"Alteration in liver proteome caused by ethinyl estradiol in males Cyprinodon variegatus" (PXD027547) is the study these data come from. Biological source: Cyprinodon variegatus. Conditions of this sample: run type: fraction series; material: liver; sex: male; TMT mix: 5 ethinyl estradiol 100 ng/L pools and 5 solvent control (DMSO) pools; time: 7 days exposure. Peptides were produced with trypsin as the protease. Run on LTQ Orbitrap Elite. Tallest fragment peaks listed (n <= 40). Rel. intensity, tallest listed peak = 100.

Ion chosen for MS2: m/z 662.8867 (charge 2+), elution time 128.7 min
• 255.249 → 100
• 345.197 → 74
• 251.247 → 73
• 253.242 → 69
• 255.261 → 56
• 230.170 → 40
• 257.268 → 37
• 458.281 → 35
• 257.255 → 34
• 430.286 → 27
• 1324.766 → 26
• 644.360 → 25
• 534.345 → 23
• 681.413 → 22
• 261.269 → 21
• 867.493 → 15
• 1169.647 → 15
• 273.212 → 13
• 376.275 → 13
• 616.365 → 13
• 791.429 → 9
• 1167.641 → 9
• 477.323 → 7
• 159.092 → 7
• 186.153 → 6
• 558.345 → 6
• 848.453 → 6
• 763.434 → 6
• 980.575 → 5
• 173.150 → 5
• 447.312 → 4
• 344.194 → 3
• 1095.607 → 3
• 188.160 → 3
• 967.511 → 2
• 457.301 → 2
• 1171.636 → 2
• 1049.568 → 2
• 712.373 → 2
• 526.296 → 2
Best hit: [TMT6plex]-DIWFGTK[TMT6plex] (near certain, 99%)
Chemical formula: C58[13C]8H99N11[15N]2O15 | Theoretical neutral mass: 1323.7593 Da | Bonds covered: 6 of 6 | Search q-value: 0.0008 | Measured neutral mass: 1323.759 Da | Stretches of unproven order: none
Peak assignments: 159.09 = W immonium; 230.17 = cleaved tag; 345.20 = b1; 376.28 = y1; 430.29 = a2; 458.28 = b2; 477.32 = y2; 534.35 = y3; 616.37 = a3; 644.36 = b3; 681.41 = y4; 763.43 = a4; 791.43 = b4; 848.45 = b5; 867.49 = y5; 980.58 = y6; 1324.77 = parent